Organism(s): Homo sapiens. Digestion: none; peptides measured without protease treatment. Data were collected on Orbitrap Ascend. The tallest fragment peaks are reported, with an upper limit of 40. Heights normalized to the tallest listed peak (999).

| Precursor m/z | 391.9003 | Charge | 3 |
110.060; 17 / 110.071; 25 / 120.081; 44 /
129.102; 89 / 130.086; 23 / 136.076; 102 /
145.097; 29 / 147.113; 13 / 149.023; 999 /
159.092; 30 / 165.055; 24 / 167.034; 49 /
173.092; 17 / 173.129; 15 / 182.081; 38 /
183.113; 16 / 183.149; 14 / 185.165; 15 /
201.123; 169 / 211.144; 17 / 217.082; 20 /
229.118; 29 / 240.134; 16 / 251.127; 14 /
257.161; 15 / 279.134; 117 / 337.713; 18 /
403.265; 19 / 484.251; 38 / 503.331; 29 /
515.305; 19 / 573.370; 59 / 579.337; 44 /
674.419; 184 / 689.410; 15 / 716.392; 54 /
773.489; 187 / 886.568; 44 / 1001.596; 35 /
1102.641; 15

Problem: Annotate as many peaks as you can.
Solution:
- y1-H2O, 129.102
- y1-NH3, 130.086
- a2, 145.097
- y1, 147.113
- b2, 173.092
- y2-H2O, 257.161
- y6++, 337.713
- y3, 403.265
- y5, 573.370
- y6, 674.419
- y7, 773.489
- y8, 886.568
- y9, 1001.596
- y10, 1102.641

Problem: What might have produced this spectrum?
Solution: ATDIVTGLKQK (prob. 99%)

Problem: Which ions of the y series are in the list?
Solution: y1, y3, y5, y6, y7, y8, y9 and y10.